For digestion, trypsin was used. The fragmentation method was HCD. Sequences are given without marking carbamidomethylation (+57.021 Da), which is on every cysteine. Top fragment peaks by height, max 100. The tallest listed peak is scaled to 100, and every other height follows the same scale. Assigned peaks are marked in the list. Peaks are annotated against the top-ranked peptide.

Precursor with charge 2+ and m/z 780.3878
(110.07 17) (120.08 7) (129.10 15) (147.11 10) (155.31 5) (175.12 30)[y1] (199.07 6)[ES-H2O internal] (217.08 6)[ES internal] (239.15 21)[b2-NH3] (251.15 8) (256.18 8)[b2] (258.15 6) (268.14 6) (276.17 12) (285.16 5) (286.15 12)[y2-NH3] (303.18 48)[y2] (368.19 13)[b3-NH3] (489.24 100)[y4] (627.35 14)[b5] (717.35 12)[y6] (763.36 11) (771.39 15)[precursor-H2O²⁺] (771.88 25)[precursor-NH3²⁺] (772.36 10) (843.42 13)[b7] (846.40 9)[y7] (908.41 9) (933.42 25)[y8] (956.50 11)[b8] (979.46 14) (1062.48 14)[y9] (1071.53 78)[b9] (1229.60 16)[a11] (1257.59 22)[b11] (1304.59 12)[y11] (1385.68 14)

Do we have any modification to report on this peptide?
No, none.

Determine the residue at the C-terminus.
That is arginine (R).

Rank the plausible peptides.
1. VRELESELDGEQR (confidence 99%)

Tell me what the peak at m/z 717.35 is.
Ion: y6. m/z: 717.35. Corresponds to the last 6 residues (LDGEQR), charge 1+.

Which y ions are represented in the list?
y1, y2, y4, y6, y7, y8, y9 and y11.

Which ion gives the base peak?
At m/z 489.24: y4, corresponding to the last 4 residues (GEQR), charge 1+.

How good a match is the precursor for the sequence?
By calculation the m/z is 780.3866, which means an error of +1.5 ppm.